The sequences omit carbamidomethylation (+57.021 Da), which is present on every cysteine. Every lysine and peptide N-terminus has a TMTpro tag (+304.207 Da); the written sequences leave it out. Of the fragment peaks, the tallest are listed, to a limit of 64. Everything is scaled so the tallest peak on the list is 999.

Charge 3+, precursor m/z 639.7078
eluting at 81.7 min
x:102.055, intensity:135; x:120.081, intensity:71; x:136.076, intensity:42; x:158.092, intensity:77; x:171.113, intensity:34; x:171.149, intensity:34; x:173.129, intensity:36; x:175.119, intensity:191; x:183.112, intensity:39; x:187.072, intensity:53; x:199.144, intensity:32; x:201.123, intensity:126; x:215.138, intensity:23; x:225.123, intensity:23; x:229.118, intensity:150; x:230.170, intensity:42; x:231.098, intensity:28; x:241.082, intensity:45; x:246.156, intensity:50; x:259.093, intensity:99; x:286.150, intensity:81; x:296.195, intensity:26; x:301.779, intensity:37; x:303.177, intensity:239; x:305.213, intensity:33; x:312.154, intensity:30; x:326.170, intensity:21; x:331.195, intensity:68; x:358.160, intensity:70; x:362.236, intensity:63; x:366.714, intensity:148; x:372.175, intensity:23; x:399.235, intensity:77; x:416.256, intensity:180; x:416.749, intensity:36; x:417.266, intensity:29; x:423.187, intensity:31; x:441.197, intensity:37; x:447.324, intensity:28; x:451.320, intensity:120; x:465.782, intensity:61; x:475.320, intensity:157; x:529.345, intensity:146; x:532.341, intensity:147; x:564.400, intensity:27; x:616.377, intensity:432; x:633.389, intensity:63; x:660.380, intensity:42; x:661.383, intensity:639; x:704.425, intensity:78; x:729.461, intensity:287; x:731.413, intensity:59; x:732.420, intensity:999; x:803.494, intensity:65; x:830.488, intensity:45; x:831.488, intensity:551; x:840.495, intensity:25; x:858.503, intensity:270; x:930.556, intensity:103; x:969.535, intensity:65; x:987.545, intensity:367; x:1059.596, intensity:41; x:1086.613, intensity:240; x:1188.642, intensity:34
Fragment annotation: [(175.119, "y1 +R"), (246.156, "y2 +A"), (303.177, "y3 +G"), (529.345, "y5 +IL"), (616.377, "y6 +S"), (729.461, "y7 +L"), (858.503, "y8 +E"), (987.545, "y9 +E"), (1086.613, "y10 +V"), (362.236, "b1 +G"), (475.320, "b2 +I"), (532.341, "b3 +G"), (661.383, "b4 +E"), (732.420, "b5 +A"), (831.488, "b6 +V"), (930.556, "b7 +V"), (1059.596, "b8 +E"), (1188.642, "b9 +E"), (158.092, "y1-NH3"), (286.150, "y3-NH3"), (399.235, "y4-NH3"), (840.495, "y8-H2O"), (969.535, "y9-H2O"), (447.324, "a2"), (633.389, "a4"), (704.425, "a5"), (803.494, "a6"), (171.113, "int IG"), (171.149, "int VV-CO"), (173.129, "int LS-CO"), (183.112, "int LS-H2O"), (187.072, "int GE"), (199.144, "int VV"), (201.123, "int LS"), (229.118, "int VE"), (231.098, "int EE-CO"), (241.082, "int EE-H2O"), (259.093, "int EE"), (358.160, "int VEE"), (372.175, "int EEL"), (102.055, "imm. E"), (305.213, "cleaved tag")]
Call: GIGEAVVEELSILGAR - firm
Elemental formula: C78[13C]7H146N20[15N]2O27; Mass error: +5.9 ppm; Order not shown by the fragments: none

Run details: Species of origin: Arabidopsis thaliana. Sample details: material: seedlings; medium: MS solid medium. For digestion, trypsin was used. Which instrument and fragmentation? Q Exactive HF and HCD.